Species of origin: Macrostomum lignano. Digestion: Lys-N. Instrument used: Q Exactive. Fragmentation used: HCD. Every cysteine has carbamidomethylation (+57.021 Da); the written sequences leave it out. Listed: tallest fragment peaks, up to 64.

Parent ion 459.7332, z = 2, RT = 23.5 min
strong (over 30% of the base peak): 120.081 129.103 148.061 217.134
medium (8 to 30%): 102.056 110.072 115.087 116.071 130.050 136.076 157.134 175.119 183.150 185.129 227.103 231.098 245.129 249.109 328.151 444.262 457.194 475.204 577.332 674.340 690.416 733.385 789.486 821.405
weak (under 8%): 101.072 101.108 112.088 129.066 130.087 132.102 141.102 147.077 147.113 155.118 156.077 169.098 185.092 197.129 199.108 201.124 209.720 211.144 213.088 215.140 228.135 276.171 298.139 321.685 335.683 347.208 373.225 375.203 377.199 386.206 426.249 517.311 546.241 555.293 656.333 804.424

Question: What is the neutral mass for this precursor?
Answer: 917.452 Da, i.e. (m/z − 1.00728) × 2.

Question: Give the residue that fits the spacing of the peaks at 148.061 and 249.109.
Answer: They sit 101.048 apart, and that matches threonine (T) (residue mass 101.048).

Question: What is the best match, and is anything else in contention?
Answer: PFKAPETE (99%)

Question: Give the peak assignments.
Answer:
mz,ion
101.11,K immonium
102.06,E immonium
120.08,F immonium
130.05,y1-H2O
148.06,y1
217.13,a2
231.10,y2-H2O
245.13,b2
249.11,y2
298.14,int. APE
328.15,int. PET
335.68,b6^2
347.21,int. FKA
373.23,b3
377.20,b7-H2O^2
386.21,b7^2
426.25,b4-H2O
444.26,b4
457.19,y4-H2O
475.20,y4
546.24,y5
674.34,y6
821.41,y7

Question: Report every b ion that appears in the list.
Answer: b2, b3, b4, b6 and b7.

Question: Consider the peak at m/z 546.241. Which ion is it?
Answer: m/z 546.241 is identified as y5, representing the last 5 residues (APETE), charge 1+.